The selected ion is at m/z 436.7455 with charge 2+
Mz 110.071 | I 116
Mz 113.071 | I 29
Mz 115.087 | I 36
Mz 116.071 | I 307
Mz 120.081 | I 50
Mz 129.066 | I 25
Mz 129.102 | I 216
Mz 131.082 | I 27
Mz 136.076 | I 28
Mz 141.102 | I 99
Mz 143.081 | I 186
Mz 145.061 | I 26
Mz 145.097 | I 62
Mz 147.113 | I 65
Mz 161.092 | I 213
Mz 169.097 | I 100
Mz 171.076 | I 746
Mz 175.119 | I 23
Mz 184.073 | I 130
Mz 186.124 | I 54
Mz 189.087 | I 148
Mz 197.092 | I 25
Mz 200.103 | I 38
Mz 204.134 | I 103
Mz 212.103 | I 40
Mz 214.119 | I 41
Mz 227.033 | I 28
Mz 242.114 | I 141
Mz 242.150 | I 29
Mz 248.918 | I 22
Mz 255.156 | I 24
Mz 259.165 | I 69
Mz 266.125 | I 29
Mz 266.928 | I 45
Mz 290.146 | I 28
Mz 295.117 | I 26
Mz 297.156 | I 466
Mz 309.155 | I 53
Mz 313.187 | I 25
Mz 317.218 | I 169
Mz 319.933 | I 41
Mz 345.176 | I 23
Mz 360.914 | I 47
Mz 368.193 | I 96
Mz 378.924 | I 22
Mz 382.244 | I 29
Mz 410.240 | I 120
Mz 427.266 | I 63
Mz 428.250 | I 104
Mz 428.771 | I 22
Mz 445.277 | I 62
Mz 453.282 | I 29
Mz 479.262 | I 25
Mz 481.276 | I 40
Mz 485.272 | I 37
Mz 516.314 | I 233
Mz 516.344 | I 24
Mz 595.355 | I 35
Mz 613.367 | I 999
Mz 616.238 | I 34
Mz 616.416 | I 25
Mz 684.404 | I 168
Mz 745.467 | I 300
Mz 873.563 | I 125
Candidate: STAPAQLGK
Estimated probability: 0.99
Mods: none | Molecular formula: C37H65N11O13 | Backbone bonds with an ion: 7 of 8 | Observed mass: 871.476 Da | Order not fixed by the main ion series: S1-T2
Assignments:
Mz 110.071 | I 116 | ion ?
Mz 113.071 | I 29 | ion ?
Mz 115.087 | I 36 | ion ?
Mz 116.071 | I 307 | ion ?
Mz 120.081 | I 50 | ion ?
Mz 129.066 | I 25 | ion ?
Mz 129.102 | I 216 | ion y1-H2O
Mz 131.082 | I 27 | ion ?
Mz 136.076 | I 28 | ion ?
Mz 141.102 | I 99 | ion AP-CO internal
Mz 143.081 | I 186 | ion ?
Mz 145.061 | I 26 | ion ?
Mz 145.097 | I 62 | ion ?
Mz 147.113 | I 65 | ion y1
Mz 161.092 | I 213 | ion a2
Mz 169.097 | I 100 | ion AP internal
Mz 171.076 | I 746 | ion b2-H2O
Mz 175.119 | I 23 | ion ?
Mz 184.073 | I 130 | ion ?
Mz 186.124 | I 54 | ion y2-H2O
Mz 189.087 | I 148 | ion b2
Mz 197.092 | I 25 | ion ?
Mz 200.103 | I 38 | ion AQ internal
Mz 204.134 | I 103 | ion y2
Mz 212.103 | I 40 | ion ?
Mz 214.119 | I 41 | ion ?
Mz 227.033 | I 28 | ion ?
Mz 242.114 | I 141 | ion b3-H2O
Mz 242.150 | I 29 | ion QL internal
Mz 248.918 | I 22 | ion ?
Mz 255.156 | I 24 | ion ?
Mz 259.165 | I 69 | ion ?
Mz 266.125 | I 29 | ion ?
Mz 266.928 | I 45 | ion ?
Mz 290.146 | I 28 | ion ?
Mz 295.117 | I 26 | ion ?
Mz 297.156 | I 466 | ion PAQ internal
Mz 309.155 | I 53 | ion ?
Mz 313.187 | I 25 | ion AQL internal
Mz 317.218 | I 169 | ion y3
Mz 319.933 | I 41 | ion ?
Mz 345.176 | I 23 | ion ?
Mz 360.914 | I 47 | ion ?
Mz 368.193 | I 96 | ion APAQ internal
Mz 378.924 | I 22 | ion ?
Mz 382.244 | I 29 | ion ?
Mz 410.240 | I 120 | ion PAQL internal
Mz 427.266 | I 63 | ion y4-H2O
Mz 428.250 | I 104 | ion y4-NH3
Mz 428.771 | I 22 | ion ?
Mz 445.277 | I 62 | ion y4
Mz 453.282 | I 29 | ion ?
Mz 479.262 | I 25 | ion ?
Mz 481.276 | I 40 | ion ?
Mz 485.272 | I 37 | ion ?
Mz 516.314 | I 233 | ion y5
Mz 516.344 | I 24 | ion ?
Mz 595.355 | I 35 | ion ?
Mz 613.367 | I 999 | ion y6
Mz 616.238 | I 34 | ion ?
Mz 616.416 | I 25 | ion ?
Mz 684.404 | I 168 | ion y7
Mz 745.467 | I 300 | ion ?
Mz 873.563 | I 125 | ion ?

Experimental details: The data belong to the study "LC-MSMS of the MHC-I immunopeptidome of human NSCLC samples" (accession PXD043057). The sample was taken from Homo sapiens. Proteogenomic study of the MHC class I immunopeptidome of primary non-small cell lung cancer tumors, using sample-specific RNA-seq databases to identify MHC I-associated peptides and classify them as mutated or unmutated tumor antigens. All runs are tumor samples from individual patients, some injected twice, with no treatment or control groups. Recorded for this sample: material: lung tumor tissue; clinical group: non-small cell lung carcinoma; extract: MHC class I immunoprecipitation (W6/32), eluted peptides. The experiment did not involve protease digestion of the sample. Which instrument? orbitrap.